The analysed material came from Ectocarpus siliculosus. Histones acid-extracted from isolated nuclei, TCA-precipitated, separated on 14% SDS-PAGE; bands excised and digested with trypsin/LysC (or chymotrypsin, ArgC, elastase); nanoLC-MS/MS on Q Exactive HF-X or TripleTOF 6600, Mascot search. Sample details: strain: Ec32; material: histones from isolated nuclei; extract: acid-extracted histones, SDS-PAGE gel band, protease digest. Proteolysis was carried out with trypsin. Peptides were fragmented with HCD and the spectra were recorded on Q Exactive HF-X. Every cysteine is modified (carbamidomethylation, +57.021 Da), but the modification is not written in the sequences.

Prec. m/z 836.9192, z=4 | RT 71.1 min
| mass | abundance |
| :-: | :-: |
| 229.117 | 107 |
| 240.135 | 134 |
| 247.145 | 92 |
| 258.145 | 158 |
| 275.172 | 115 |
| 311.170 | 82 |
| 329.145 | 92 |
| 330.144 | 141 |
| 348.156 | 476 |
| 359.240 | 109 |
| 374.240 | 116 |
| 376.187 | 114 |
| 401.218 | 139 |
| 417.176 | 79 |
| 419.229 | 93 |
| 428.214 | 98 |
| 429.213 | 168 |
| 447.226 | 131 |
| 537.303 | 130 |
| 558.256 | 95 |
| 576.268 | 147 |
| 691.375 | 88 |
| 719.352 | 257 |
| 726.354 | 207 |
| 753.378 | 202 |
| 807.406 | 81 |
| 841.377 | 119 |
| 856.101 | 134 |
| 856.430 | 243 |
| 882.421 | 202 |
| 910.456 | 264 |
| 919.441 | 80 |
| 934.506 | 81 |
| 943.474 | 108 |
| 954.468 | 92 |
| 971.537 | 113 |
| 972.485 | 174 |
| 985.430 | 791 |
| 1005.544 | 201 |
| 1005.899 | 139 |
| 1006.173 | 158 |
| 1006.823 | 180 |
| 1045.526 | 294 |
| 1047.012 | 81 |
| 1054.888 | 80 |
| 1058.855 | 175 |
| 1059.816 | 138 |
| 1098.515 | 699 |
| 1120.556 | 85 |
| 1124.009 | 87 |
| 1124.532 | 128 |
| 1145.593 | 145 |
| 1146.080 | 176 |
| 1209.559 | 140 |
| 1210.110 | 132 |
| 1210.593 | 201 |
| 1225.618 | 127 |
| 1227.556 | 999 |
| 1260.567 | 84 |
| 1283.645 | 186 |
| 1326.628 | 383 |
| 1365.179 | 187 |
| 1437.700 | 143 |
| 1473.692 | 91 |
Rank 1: AVSATSVYFESLPYRVHPDTGLIDHDDLAR
Confidence: 0.99
PTMs: none
Chemical formula: C149H226N40O48
Monoisotopic mass: 3343.6473 Da
Matched intensity: 33%
Bonds covered: 16 of 29
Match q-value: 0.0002
Protein: Serine hydroxymethyltransferase (SHMT2, D8LFD6)
Protein positions: 155-184
Precursor neutral mass: 3343.648 Da
Stretches of unproven order: A1-V2, S11-L12, P13-H17, P18-D19, T20-L22, H25-D27, L28-R30
Peak labels: 240.135 b3-H2O | 258.145 b3 | 311.170 b4-H2O | 359.240 y3 | 719.352 y13(2+) | 726.354 y6 | 841.377 y7 | 856.101 y22(3+) | 856.430 y22(3+)+i | 910.456 y23(3+) | 943.474 y24(3+) | 954.468 y8 | 972.485 y25(3+) | 1006.173 y26(3+) | 1045.526 y18(2+) | 1058.855 y28(3+) | 1124.532 b11-H2O | 1145.593 y20(2+) | 1210.110 y21(2+) | 1225.618 y11 | 1283.645 y22(2+) | 1365.179 y23(2+) | 1437.700 y13